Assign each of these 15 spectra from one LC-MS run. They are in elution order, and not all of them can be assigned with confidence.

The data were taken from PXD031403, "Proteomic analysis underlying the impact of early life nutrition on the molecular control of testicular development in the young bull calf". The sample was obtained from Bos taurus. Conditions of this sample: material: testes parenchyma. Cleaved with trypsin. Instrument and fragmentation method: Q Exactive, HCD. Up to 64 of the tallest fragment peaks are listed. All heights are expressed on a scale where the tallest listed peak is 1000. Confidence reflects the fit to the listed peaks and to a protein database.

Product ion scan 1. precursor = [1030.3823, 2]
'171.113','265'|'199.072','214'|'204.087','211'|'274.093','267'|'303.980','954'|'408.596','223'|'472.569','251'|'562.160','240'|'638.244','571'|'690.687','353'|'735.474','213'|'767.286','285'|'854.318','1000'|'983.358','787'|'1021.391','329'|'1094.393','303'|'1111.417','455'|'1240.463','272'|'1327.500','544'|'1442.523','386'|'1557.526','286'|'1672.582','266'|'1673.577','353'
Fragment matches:
854.318 → y7
983.358 → y8
638.244 → y5
1327.500 → y11
1111.417 → y9
1442.523 → y12
1673.577 → y14+i
1094.393 → y9-NH3
1557.526 → y13
767.286 → y6
1240.463 → y10
1672.582 → y14
171.113 → b2
First choice: VASEDDDSEQESEDC(cam)SEK as its M+1 isotope
Estimated confidence: 99%
Close rivals: nothing close
Theoretical neutral mass: 2057.7491 Da; Matched intensity: 64%; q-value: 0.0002; Order not fixed by the main ion series: V1-A2, S3-E4, D14-K18

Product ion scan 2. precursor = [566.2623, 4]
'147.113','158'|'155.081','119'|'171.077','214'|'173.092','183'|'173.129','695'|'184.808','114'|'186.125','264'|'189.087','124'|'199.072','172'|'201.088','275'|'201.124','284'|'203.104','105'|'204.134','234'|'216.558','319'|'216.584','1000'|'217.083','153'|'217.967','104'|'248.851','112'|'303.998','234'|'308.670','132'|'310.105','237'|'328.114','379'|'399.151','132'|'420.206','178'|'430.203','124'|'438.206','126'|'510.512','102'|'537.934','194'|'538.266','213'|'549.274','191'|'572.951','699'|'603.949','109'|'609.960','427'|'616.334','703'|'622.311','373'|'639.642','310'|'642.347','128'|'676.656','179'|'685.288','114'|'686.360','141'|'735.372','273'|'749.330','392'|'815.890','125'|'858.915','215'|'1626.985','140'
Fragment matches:
616.334 → y6
572.951 → y16³⁺
328.114 → b3-H2O
622.311 → y12²⁺
639.642 → y18³⁺
186.125 → y2-H2O
204.134 → y2
858.915 → y16²⁺
420.206 → y4
199.072 → b2-H2O
147.113 → y1
217.083 → b2
686.360 → y13²⁺
399.151 → b4-H2O
308.670 → y6²⁺
189.087 → a2
First choice: ESEAESEEKPESEGKPVSEGK
Estimated confidence: 90%
Close rivals: nothing close
Theoretical neutral mass: 2261.0183 Da; Matched intensity: 39%; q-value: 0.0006; Order not fixed by the main ion series: E1-S2, A4-E5, S6-E8, P10-K15, P16-V17, S18-E19

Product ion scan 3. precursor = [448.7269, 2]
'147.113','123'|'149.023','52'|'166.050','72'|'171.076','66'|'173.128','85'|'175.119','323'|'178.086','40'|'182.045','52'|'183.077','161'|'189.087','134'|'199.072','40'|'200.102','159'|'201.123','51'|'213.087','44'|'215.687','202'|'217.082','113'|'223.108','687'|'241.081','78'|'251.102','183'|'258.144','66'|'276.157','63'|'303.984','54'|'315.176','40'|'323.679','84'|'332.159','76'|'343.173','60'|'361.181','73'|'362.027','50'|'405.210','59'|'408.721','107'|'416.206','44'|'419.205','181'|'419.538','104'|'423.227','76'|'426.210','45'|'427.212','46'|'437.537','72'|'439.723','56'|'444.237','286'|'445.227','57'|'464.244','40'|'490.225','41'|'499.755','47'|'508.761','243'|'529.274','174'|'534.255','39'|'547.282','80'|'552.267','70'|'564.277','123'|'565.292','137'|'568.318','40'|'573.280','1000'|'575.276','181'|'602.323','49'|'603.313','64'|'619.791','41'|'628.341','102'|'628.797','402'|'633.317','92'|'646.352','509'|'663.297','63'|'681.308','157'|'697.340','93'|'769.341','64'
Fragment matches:
223.108 → a2
646.352 → y6
175.119 → y1
251.102 → b2
529.274 → y5-H2O
628.341 → y6-H2O
323.679 → y6²⁺
547.282 → y5
332.159 → b3-H2O
405.210 → y7²⁺
439.723 → p-H2O²⁺
464.244 → y4
534.255 → b5
First choice: SYVT(-h2o)TSTR
Estimated confidence: 30%
Close rivals: SYVTTST(-h2o)R - 20%; SYVTTS(-h2o)TR - 15%; SYVTT(-h2o)STR - 10%

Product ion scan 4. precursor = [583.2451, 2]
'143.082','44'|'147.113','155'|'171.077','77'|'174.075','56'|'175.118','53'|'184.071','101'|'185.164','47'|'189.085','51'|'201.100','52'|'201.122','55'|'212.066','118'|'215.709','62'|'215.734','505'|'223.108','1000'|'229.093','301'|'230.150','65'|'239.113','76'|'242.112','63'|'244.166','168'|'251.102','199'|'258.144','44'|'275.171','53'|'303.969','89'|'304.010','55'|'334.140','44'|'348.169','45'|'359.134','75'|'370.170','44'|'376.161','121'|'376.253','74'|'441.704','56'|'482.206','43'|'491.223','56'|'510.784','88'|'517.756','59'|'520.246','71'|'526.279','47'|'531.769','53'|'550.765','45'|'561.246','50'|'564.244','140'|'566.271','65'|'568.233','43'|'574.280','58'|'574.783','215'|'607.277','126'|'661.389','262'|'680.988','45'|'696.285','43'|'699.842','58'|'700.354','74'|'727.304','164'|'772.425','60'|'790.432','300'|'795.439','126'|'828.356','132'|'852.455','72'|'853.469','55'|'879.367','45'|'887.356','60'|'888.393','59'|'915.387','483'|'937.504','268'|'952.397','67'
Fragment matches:
223.108 → a2
915.387 → y7
251.102 → b2
727.304 → y5
147.113 → y1
564.244 → y4
828.356 → y6
275.171 → y2
258.144 → y2-NH3
First choice: SYSTYC(cam)Q(deam)QK
Estimated confidence: 90%
Close rivals: SYSTYC(cam)QQ(deam)K - 5%
Theoretical neutral mass: 1164.4757 Da; Matched intensity: 32%; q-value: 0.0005; Order not fixed by the main ion series: S1-Y2, C6-Q7

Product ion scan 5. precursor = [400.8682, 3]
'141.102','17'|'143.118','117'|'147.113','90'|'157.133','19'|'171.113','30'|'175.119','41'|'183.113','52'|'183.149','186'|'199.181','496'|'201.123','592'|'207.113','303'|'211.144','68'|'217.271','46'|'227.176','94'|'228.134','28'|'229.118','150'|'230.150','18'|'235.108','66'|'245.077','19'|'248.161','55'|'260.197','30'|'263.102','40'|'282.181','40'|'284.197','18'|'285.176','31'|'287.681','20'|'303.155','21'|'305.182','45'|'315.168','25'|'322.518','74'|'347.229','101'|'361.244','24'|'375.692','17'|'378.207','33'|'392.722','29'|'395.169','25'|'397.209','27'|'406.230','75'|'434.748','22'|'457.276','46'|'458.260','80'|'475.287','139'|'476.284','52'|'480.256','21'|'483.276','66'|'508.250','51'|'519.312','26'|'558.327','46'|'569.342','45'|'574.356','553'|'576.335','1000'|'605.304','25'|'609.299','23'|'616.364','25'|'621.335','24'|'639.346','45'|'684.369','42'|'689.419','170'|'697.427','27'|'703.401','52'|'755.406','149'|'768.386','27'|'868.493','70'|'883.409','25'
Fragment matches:
143.118 → a2
147.113 → y1
476.284 → y4
639.346 → y5
171.113 → b2
768.386 → y6
883.409 → y7
621.335 → y5-H2O
375.692 → y6-H2O²⁺
First choice: GLFDEYGSK(cam)K
Estimated confidence: 35%
Close rivals: nothing close

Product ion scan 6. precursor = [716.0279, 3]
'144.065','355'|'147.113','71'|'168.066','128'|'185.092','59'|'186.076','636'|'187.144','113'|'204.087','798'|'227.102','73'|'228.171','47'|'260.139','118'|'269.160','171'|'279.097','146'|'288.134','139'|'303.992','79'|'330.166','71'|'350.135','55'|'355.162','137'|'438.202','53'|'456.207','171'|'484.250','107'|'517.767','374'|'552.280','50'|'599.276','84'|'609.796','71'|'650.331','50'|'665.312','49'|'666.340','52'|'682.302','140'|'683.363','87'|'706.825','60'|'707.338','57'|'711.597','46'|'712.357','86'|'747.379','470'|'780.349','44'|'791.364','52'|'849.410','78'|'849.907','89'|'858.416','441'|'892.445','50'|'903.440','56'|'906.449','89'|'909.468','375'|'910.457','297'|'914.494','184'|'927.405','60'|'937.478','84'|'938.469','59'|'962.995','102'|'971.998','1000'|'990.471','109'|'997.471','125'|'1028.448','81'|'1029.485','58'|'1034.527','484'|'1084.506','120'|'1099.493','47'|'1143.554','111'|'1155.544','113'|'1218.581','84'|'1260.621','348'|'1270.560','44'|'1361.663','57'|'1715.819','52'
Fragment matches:
909.468 → y7-H2O
910.457 → y7-NH3
1218.581 → b11
609.796 → b11²⁺
903.440 → b8
552.280 → b10²⁺
650.331 → y11²⁺
665.312 → b12-H2O²⁺
First choice: GLDHFLYGLSDEMKQVHR as its M+1 isotope
Estimated confidence: 40%
Close rivals: nothing close

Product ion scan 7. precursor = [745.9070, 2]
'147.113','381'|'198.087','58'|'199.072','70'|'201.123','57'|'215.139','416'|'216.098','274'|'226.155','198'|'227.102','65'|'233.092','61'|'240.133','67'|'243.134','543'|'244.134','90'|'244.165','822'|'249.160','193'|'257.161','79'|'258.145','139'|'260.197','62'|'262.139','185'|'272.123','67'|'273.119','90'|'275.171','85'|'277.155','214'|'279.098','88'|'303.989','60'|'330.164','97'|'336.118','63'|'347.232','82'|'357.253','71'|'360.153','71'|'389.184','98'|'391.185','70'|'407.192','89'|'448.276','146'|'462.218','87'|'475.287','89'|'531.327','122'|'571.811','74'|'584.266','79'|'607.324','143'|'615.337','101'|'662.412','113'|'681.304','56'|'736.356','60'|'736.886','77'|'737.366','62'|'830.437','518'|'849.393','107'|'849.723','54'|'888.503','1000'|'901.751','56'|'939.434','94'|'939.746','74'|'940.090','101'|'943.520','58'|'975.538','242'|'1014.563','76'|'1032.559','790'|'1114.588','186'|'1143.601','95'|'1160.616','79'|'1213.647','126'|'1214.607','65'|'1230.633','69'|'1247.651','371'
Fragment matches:
830.437 → y7
147.113 → y1
277.155 → b2
249.160 → a2
1114.588 → y10
607.324 → y11²⁺
258.145 → y2-H2O
1213.647 → y11
531.327 → y4
736.886 → p-NH3²⁺
943.520 → y8
First choice: IYVGNLPSDVREK as its M+1 isotope
Estimated confidence: 99%
Close rivals: nothing close
Theoretical neutral mass: 1488.7936 Da; Matched intensity: 21%; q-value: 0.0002; Order not fixed by the main ion series: I1-Y2, G4-N5, P7-D9, V10-E12

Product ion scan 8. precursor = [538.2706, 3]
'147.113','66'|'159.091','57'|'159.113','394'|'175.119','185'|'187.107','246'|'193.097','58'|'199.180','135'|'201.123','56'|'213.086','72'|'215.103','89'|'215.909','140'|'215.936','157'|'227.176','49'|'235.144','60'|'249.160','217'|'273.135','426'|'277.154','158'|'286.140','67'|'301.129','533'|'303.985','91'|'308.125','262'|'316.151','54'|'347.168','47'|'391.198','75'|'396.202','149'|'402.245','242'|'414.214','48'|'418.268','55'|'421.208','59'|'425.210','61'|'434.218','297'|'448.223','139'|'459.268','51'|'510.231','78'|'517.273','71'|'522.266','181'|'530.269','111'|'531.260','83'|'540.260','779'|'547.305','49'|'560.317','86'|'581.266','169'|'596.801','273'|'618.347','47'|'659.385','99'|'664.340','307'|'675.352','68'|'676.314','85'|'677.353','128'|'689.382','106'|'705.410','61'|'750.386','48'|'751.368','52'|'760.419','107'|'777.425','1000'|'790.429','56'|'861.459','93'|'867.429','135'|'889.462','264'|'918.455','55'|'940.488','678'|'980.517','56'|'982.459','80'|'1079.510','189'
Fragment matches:
540.260 → y9²⁺
434.218 → y7²⁺
596.801 → y10²⁺
308.125 → b3
1079.510 → y9
175.119 → y1
581.266 → y5
867.429 → y7
531.260 → y9-H2O²⁺
982.459 → y8
510.231 → y4
425.210 → y7-H2O²⁺
421.208 → b4
347.168 → y3
First choice: SGYLLPDTK(cam)AYGDR
Estimated confidence: 75%
Close rivals: nothing close

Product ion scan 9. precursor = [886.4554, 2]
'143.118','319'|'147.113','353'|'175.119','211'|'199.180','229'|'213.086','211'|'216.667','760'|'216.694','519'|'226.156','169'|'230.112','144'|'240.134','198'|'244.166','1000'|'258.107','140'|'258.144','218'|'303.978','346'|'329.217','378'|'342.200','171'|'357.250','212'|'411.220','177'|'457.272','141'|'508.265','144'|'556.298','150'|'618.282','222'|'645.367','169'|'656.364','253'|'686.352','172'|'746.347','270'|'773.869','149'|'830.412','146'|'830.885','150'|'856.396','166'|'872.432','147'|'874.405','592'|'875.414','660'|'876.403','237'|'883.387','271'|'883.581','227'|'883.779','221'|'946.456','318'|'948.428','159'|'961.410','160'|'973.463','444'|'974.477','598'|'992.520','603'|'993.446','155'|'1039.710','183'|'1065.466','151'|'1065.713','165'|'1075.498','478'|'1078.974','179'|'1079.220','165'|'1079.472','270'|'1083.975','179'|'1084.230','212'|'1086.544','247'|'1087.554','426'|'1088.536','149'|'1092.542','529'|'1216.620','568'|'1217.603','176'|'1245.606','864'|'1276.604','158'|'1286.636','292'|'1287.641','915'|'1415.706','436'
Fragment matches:
1287.641 → y11+i
875.414 → y7+i
874.405 → y7
973.463 → y8
1087.554 → y9+i
1286.636 → y11
746.347 → y6
1086.544 → y9
618.282 → y5
258.144 → b3
175.119 → y1
240.134 → b3-H2O
856.396 → y7-H2O
556.298 → b6
First choice: LSGVQAELVQQEENAR as its M+1 isotope
Estimated confidence: 99%
Close rivals: nothing close
Theoretical neutral mass: 1769.8908 Da; Matched intensity: 26%; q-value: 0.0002; Order not fixed by the main ion series: L1-G3, V4-Q5, E12-A15

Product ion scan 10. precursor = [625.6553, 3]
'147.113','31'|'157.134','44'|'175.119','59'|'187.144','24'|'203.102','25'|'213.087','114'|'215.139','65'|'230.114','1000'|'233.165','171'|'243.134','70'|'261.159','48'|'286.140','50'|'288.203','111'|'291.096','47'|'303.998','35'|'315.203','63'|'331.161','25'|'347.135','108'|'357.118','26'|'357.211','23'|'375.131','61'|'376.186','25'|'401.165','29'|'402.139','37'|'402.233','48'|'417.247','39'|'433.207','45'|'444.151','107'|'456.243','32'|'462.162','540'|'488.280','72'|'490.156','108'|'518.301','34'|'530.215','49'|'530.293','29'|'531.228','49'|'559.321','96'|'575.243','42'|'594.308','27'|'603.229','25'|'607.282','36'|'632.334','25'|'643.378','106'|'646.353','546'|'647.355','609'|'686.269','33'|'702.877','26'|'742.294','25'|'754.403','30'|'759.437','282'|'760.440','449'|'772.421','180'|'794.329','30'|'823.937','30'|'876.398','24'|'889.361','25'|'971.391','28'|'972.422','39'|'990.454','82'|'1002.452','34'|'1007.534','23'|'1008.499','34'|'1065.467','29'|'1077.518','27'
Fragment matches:
772.421 → y7
643.378 → y6
990.454 → b8
315.203 → y3
402.233 → y4
147.113 → y1
754.403 → y7-H2O
530.293 → y5
632.334 → b5
876.398 → b7
357.211 → b3
First choice: KVEFQEN(deam)NIELQSPAK
Estimated confidence: 65%
Close rivals: KVEFQENN(deam)IELQSPAK - 20%; KVEFQ(deam)ENNIELQSPAK - 5%

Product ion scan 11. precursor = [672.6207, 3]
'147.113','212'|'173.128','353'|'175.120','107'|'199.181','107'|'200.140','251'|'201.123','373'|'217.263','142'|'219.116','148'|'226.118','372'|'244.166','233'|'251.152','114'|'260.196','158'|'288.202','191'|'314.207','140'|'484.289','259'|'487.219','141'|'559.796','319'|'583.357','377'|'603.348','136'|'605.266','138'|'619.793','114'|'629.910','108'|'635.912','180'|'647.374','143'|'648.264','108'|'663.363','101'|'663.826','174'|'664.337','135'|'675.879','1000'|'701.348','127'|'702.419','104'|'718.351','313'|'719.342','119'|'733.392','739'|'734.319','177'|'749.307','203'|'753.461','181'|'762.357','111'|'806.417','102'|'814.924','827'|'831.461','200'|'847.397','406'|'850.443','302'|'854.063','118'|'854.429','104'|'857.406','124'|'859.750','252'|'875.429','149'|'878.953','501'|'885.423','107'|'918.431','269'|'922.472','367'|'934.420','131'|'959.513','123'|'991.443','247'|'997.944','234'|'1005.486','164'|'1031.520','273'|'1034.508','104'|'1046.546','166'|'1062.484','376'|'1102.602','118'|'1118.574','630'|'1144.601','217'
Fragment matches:
991.443 → b8
749.307 → y6
487.219 → b8-H2O²⁺
648.264 → y5
175.120 → y1
First choice: TPYHFPTM(ox)EFTEN(deam)NDR
Estimated confidence: 15%
Close rivals: TPYHFPTM(ox)EFTENN(deam)DR - 10%

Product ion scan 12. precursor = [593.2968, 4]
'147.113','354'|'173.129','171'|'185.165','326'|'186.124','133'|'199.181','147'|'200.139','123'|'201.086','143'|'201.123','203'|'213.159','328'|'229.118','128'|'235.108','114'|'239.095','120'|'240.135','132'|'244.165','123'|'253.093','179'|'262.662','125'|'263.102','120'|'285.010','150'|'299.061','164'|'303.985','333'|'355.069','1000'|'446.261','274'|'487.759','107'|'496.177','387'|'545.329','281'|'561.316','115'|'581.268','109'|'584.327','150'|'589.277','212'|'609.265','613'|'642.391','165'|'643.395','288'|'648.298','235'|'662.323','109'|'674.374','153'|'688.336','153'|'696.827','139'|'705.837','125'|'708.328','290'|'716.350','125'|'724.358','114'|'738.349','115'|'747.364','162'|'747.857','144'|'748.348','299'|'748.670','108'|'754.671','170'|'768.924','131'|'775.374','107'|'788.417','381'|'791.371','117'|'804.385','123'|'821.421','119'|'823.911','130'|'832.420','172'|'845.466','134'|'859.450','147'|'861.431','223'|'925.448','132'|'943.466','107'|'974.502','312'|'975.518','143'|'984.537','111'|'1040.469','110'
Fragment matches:
609.265 → b5
496.177 → b4
788.417 → y7
147.113 → y1
708.328 → b6
545.329 → y5
446.261 → y4
253.093 → b2
747.364 → b13-H2O²⁺
674.374 → y6
859.450 → y8
747.857 → b13-NH3²⁺
696.827 → b12-H2O²⁺
705.837 → b12²⁺
804.385 → b7-NH3
821.421 → b7
581.268 → a5
662.323 → b11²⁺
775.374 → y14²⁺
943.466 → y9-NH3
First choice: DHENIVIAK(cam)MDSTANEVEAVK
Estimated confidence: 70%
Close rivals: nothing close

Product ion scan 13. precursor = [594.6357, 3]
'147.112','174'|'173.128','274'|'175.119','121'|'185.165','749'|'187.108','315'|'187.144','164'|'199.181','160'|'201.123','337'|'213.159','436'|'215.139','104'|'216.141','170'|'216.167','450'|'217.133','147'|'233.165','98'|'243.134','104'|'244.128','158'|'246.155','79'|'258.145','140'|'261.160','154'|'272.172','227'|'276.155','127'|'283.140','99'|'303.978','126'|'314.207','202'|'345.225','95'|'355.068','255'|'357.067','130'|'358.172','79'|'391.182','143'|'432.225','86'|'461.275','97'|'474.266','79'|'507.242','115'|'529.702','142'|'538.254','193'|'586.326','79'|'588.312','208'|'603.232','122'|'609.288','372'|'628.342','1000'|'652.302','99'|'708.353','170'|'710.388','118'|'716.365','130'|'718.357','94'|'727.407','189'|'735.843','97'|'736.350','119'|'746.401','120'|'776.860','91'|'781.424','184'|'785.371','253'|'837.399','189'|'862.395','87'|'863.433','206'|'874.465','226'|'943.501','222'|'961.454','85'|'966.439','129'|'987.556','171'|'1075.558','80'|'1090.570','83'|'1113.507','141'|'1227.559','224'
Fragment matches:
185.165 → a2
213.159 → b2
609.288 → y5
785.371 → y13²⁺
1227.559 → y10
538.254 → y4
837.399 → y7
147.112 → y1
708.353 → y6
391.182 → y3
1113.507 → y9
258.145 → y2-H2O
966.439 → y8
276.155 → y2
736.350 → y12²⁺+i
735.843 → y12²⁺
776.860 → y13-NH3²⁺
358.172 → internal-GK(cm)N
First choice: VLVGK(cm)NFEEVAFDEK
Estimated confidence: 70%
Close rivals: nothing close

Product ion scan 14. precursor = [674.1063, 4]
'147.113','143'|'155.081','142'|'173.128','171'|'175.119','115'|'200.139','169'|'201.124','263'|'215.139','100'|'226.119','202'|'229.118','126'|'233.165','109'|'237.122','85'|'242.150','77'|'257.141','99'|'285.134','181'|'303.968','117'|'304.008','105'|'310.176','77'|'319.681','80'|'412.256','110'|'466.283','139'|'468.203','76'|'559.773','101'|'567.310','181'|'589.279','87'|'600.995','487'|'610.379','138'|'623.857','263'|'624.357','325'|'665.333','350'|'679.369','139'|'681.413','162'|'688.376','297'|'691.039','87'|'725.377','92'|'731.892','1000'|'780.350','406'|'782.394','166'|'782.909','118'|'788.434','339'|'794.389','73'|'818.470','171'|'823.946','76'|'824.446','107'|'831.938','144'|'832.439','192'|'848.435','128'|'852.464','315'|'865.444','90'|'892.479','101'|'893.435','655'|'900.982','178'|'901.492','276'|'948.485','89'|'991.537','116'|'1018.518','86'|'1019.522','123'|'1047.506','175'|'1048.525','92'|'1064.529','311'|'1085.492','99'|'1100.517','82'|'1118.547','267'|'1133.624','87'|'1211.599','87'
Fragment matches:
731.892 → y12²⁺
893.435 → b8
600.995 → y16³⁺
780.350 → b7
665.333 → b6
788.434 → y13²⁺
624.357 → y10²⁺+i
852.464 → y15²⁺
688.376 → y11²⁺
1118.547 → b11
201.124 → internal-LS
623.857 → y10²⁺
226.119 → internal-PGA
567.310 → y9²⁺
900.982 → y16²⁺
1047.506 → b10
818.470 → y6
173.128 → internal-LS-CO
681.413 → y5
155.081 → internal-PG
679.369 → y11-H2O²⁺
466.283 → y7²⁺
610.379 → y4
229.118 → internal-VE
175.119 → y1
824.446 → y14²⁺+i
559.773 → b11²⁺
892.479 → y16-NH3²⁺
865.444 → a8
1133.624 → y9
242.150 → internal-GAL
823.946 → y14²⁺
First choice: AVEHLDDLPGALSELSDLHAHK(cam)LR
Estimated confidence: 60%
Close rivals: AVEHLDDLPGALSELSDLHAH(cam)KLR - 10%

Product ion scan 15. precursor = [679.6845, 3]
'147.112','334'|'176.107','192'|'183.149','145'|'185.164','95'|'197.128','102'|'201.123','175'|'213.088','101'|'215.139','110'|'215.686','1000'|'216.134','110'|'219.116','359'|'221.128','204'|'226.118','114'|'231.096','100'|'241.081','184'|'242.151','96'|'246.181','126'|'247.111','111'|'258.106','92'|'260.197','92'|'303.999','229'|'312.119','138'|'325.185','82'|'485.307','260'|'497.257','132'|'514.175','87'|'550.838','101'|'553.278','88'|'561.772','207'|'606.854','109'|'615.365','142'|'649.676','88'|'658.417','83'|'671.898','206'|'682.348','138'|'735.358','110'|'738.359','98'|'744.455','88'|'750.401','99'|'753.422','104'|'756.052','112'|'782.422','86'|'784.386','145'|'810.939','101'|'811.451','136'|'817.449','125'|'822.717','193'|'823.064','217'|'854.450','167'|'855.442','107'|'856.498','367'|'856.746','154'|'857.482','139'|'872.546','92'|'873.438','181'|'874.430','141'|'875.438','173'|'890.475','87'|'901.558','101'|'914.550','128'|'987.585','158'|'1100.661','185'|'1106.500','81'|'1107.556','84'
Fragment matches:
147.112 → y1
671.898 → y11²⁺
1100.661 → y9
241.081 → b2-H2O
854.450 → y14²⁺
987.585 → y8
615.365 → y10²⁺
312.119 → b3-H2O
246.181 → y2
606.854 → y10-NH3²⁺
753.422 → y12²⁺
550.838 → y9²⁺
810.939 → y13²⁺
231.096 → a2
872.546 → y7
514.175 → b5-H2O
658.417 → y5
First choice: EEASDYLELDTIK(cam)NLVK
Estimated confidence: 70%
Close rivals: nothing close